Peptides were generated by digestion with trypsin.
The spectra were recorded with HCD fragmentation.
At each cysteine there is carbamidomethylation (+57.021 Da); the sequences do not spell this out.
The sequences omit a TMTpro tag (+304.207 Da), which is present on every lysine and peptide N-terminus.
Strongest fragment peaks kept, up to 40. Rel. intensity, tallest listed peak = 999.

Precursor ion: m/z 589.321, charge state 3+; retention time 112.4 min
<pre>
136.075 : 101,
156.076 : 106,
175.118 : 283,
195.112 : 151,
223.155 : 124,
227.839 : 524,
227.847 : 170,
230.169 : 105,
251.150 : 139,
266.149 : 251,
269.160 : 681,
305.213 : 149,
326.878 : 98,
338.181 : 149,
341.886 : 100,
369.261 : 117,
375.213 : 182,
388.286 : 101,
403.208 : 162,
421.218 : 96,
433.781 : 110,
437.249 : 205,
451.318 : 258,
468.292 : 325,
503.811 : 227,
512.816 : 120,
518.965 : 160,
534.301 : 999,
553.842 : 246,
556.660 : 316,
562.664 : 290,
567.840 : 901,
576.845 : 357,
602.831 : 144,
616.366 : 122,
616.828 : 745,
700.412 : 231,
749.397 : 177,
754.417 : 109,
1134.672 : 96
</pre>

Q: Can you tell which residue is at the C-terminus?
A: Leucine or isoleucine, symbol L/I.

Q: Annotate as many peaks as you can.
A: y2 = 269.160 | y4 = 437.249 | y5 = 534.301 | b1 2+ = 369.261 | b2 2+ = 433.781 | b5 2+ = 616.828 | b8 2+ = 749.397 | y2-H2O = 251.150 | b3-H3PO4 2+ = 468.292 | b4-H3PO4 2+ = 503.811 | b5-H3PO4 = 1134.672 | b5-H3PO4 2+ = 567.840 | b6-H3PO4 2+ = 616.366 | b8-H3PO4 2+ = 700.412 | p-H3PO4 3+ = 556.660 | PP internal = 195.112 | PPA internal = 266.149 | PPAH internal = 403.208 | intact tag = 305.213

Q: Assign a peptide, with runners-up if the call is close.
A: KES[+79.9663]AQPPAHL
Assignment confidence: high